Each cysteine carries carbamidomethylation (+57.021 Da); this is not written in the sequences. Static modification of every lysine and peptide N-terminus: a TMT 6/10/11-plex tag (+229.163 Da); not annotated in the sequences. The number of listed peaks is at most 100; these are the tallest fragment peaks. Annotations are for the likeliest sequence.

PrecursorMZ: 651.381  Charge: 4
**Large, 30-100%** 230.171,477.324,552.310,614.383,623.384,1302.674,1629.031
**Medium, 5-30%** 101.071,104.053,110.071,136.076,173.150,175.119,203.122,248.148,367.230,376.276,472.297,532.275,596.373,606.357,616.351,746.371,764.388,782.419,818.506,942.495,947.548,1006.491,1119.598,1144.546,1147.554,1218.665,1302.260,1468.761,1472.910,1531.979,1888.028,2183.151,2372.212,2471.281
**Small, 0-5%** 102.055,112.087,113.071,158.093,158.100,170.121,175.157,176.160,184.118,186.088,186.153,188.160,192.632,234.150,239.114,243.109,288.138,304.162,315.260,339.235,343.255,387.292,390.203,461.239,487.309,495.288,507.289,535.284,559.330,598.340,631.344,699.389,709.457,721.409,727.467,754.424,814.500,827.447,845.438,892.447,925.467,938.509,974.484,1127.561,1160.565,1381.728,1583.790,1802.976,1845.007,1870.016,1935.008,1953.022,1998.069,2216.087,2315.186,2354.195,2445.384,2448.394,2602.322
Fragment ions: 101.071 is immonium Q; 102.055 is immonium E; 230.171 is tag ion; 376.276 is y1; 390.203 is b1; 461.239 is b2; 487.309 is y2-H2O; 532.275 is b3; 631.344 is b4; 709.457 is y6-NH3²⁺; 746.371 is b5; 845.438 is b6; 974.484 is b7; 1531.979 is y7; 1629.031 is y8
Suggested sequence: CAAVDVEPPSKQKEK
ID confidence: 0.90
Formula: C103[13C]16H200N24[15N]4O33S | Calculated monoisotopic mass: 2601.4971 Da | Protein match: Spliceosome associated factor 3, U4/U6 recycling protein (SART3, Q15020) | Observed mass: 2601.495 Da | Residues whose order the peaks leave open: P9-E14

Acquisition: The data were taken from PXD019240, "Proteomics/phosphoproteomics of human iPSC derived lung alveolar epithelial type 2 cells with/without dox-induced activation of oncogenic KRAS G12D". In terms of species, the sample is from Homo sapiens. Proteolysis: trypsin. The measurements were made on Q Exactive HF-X. Fragment m/z values are singly charged equivalents where a charge could be assigned, and as recorded otherwise.